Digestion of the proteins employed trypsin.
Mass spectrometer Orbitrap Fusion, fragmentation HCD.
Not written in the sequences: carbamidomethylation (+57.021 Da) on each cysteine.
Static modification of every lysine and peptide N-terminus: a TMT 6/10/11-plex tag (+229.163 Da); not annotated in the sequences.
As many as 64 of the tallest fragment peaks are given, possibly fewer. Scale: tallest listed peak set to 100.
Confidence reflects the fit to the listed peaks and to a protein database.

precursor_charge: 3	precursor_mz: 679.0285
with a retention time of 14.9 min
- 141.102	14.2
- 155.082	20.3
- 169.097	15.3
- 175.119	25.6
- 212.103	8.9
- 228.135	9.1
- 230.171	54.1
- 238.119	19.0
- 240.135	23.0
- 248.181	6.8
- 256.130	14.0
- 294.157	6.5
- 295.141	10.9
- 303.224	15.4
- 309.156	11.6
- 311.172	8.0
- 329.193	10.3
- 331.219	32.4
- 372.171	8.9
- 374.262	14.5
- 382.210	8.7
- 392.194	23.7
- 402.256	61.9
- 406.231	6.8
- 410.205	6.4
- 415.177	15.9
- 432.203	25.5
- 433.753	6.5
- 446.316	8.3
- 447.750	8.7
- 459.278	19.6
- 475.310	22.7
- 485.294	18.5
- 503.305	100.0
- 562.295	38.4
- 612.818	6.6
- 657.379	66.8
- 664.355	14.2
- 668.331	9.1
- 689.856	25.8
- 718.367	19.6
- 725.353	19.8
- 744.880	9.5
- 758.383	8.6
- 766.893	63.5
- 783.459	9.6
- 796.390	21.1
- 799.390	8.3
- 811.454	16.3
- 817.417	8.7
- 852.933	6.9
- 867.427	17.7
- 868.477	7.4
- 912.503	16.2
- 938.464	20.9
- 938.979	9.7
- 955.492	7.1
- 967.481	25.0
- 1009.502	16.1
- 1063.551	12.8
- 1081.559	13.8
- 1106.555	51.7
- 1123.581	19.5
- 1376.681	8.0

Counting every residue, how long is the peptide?
Residues: 19.

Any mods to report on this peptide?
None.

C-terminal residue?
It is arginine (R).

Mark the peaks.
503.305 -> b3; 657.379 -> b5; 766.893 -> y16++; 402.256 -> b2; 230.171 -> intact tag; 1106.555 -> y11-NH3; 562.295 -> y11++; 331.219 -> b1; 689.856 -> y14++; 175.119 -> y1; 432.203 -> y3; 240.135 -> int PAA; 475.310 -> a3; 796.390 -> y7-NH3; 938.464 -> y9-NH3; 155.082 -> int PG; 725.353 -> y6-NH3; 718.367 -> y15++; 1123.581 -> y11; 238.119 -> int TPG-H2O; 485.294 -> b3-H2O; 867.427 -> y8-NH3; 811.454 -> b7; 912.503 -> b8; 1009.502 -> y10-NH3; 415.177 -> y3-NH3; 303.224 -> a1; 169.097 -> int PA; 374.262 -> a2; 141.102 -> int PA-CO; 256.130 -> int TPG; 309.156 -> int PGPG; 783.459 -> a7; 668.331 -> y5-NH3; 212.103 -> int GPG; 817.417 -> y17++; 382.210 -> int PAAAA; 758.383 -> y16-NH3++; 311.172 -> int PAAA; 955.492 -> y9; 852.933 -> y18++; 612.818 -> y12++; 410.205 -> int PGPGT

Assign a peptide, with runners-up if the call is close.
TATPGPGTPAAAAGPRPCR, firm, 99%

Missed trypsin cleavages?
None present.

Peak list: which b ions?
b1, b2, b3, b5, b7 and b8.